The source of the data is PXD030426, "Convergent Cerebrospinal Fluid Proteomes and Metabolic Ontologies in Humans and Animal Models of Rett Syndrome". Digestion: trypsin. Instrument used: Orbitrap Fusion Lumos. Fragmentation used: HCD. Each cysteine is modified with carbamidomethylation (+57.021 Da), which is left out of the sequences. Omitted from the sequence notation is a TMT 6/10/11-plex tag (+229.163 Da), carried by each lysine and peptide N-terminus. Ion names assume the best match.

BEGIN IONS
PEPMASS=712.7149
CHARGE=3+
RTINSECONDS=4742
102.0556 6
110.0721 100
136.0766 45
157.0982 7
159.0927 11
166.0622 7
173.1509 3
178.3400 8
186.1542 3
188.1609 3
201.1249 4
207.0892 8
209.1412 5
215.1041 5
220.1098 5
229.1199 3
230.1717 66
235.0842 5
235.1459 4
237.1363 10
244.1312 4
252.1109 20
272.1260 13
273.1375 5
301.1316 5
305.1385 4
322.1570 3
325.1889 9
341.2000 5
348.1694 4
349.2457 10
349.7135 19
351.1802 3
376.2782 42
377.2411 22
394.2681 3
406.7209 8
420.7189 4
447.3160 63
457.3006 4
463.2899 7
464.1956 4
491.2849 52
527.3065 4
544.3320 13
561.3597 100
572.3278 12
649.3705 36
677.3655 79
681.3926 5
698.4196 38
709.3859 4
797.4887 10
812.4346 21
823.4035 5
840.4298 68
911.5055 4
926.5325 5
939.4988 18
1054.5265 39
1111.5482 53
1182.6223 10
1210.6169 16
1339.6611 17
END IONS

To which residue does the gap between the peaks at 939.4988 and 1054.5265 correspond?
Between the peaks lies a gap of 115.0277, matching aspartate (D), for which the residue mass is 115.0269.

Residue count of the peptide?
Residues: 14.

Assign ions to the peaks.
376.2782 y1; 447.3160 y2; 561.3597 y3; 698.4196 y4; 349.7135 y4++; 797.4887 y5; 926.5325 y6; 377.2411 b1; 491.2849 b2; 677.3655 b3; 840.4298 b4; 939.4988 b5; 1054.5265 b6; 1111.5482 b7; 1210.6169 b8; 1339.6611 b9; 544.3320 y3-NH3; 681.3926 y4-NH3; 341.2000 y4-NH3++; 823.4035 b4-NH3; 349.2457 a1; 463.2899 a2; 649.3705 a3; 812.4346 a4; 911.5055 a5; 1182.6223 a8; 157.0982 internal-GV; 201.1249 internal-VE-CO; 209.1412 internal-VH-CO; 215.1041 internal-VD; 229.1199 internal-VE; 237.1363 internal-VH; 252.1109 internal-HN; 272.1260 internal-VDG; 273.1375 internal-NW-CO; 301.1316 internal-NW; 351.1802 internal-VHN; 464.1956 internal-NWY; 102.0556 Imm-E; 110.0721 Imm-H; 136.0766 Imm-Y; 159.0927 Imm-W; 230.1717 tag ion

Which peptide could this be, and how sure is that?
  FNWYVDGVEVHNAK - 99%

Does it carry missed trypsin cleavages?
No site was missed.

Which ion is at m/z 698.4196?
The peak at m/z 698.4196 is y4: the last 4 residues (HNAK), charge 1+.